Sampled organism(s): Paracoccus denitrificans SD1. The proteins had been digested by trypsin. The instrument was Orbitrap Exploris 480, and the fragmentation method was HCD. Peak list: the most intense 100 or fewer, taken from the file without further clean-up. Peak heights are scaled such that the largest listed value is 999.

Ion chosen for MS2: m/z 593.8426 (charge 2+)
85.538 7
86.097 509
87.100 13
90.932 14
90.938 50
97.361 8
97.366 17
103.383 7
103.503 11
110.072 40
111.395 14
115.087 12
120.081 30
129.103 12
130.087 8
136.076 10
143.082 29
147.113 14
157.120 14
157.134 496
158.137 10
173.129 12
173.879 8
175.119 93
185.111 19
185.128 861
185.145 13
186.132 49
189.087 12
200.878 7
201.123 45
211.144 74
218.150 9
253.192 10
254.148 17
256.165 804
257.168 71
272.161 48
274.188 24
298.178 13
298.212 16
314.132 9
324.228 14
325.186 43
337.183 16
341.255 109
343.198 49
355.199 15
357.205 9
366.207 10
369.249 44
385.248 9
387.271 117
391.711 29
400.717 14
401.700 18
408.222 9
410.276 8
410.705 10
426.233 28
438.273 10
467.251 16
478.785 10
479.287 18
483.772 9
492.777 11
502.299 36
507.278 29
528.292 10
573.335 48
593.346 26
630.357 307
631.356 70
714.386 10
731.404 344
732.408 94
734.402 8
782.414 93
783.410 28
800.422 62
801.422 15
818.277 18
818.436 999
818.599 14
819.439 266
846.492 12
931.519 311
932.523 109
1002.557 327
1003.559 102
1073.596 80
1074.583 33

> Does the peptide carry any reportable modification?
Negative.

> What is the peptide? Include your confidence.
LAALSTGADIVR
P(correct): 0.99
Lower-ranked matches: none close

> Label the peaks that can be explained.
* 175.12 = y(1)
* 274.19 = y(2)
* 387.27 = y(3)
* 502.30 = y(4)
* 573.34 = y(5)
* 630.36 = y(6)
* 731.40 = y(7)
* 366.21 = y(7)++
* 818.44 = y(8)
* 931.52 = y(9)
* 1002.56 = y(10)
* 1073.60 = y(11)
* 185.13 = b(2)
* 256.17 = b(3)
* 369.25 = b(4)
* 800.42 = b(9)
* 400.72 = y(8)-H2O++
* 492.78 = y(10)-H2O++
* 528.29 = y(11)-H2O++
* 438.27 = b(5)-H2O
* 157.13 = a(2)
* 341.26 = a(4)
* 115.09 = internal-AA-CO
* 143.08 = internal-AA
* 173.13 = internal-LS-CO
* 189.09 = internal-ST
* 201.12 = internal-LS
* 254.15 = internal-ALS-H2O
* 272.16 = internal-ALS
* 343.20 = internal-AALS
* 86.10 = imm L/I
* 87.10 = imm L/I M+1
* 158.14 = a(2) M+1
* 186.13 = b(2) M+1
* 257.17 = b(3) M+1
* 631.36 = y(6) M+1
* 732.41 = y(7) M+1
* 801.42 = b(9) M+1
* 819.44 = y(8) M+1
* 932.52 = y(9) M+1
* 1003.56 = y(10) M+1